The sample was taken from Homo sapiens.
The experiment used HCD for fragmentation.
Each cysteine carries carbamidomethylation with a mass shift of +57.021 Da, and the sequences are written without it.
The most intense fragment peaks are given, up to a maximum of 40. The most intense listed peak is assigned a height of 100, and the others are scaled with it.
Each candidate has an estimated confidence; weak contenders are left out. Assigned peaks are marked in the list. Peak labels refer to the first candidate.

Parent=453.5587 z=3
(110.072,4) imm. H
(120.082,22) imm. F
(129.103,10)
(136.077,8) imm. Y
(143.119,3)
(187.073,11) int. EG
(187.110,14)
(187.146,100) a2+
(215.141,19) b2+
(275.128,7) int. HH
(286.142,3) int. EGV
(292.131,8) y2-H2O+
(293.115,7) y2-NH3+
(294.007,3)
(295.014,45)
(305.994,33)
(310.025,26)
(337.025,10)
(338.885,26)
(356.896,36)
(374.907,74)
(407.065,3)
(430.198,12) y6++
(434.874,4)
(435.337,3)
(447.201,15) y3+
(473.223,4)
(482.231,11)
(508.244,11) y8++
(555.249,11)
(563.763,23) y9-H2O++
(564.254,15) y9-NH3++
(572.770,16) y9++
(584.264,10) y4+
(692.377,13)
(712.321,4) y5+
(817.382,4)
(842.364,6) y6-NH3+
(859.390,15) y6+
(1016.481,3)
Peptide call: TLEGVFQHHQY, probability 99%
Modifications: none; Formula: C62H87N17O18; Calculated monoisotopic mass: 1357.6415 Da; Mass error: +9.4 ppm; Matched intensity: 48%; Bonds covered: 6 of 10; Species: Homo sapiens; Order not fixed by the main ion series: T1-L2, G4-V5, H9-Y11